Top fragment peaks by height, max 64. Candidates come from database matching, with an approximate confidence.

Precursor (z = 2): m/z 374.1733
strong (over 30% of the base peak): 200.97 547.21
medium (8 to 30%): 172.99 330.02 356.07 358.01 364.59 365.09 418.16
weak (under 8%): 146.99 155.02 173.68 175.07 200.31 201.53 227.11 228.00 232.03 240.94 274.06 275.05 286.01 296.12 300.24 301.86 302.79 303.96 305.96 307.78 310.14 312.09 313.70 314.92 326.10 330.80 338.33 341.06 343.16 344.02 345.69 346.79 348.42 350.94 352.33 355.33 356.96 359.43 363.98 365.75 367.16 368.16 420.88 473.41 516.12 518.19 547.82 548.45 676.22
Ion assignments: a2 at 172.99; b2 at 200.97; y2 at 232.03; y7++ at 274.06; y8-H2O++ or y8-NH3++ at 330.02; p-H2O++ at 365.09; b7 at 516.12; y7 at 547.21
Best candidate: AESGGGGGR (0.85) or something else (0.15)
Molecular formula: C27H46N12O13; Precursor error: +1.8 ppm; Matched intensity: 58%; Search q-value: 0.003; Protein match: Ventral anterior homeobox 2 (VAX2, Q9UIW0); Organism: Homo sapiens; Order not fixed by the main ion series: A1-E2, S3-G7, G8-R9

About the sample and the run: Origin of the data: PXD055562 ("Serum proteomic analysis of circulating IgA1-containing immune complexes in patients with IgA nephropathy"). Species sampled: Homo sapiens. The study asks which serum proteins travel with IgA1 in circulating immune complexes in IgA nephropathy. Serum IgA1 from patients and healthy controls was purified and separated by size exclusion chromatography into three molecular forms: immune complexes, polymeric IgA1 and monomeric IgA1. Each form was proteolytically digested and its proteome profiled by LC-MS. The proteins underwent trypsin digestion. Mass spectrometer: LTQ Orbitrap Velos. Fragment tolerance: 0.5 m/z.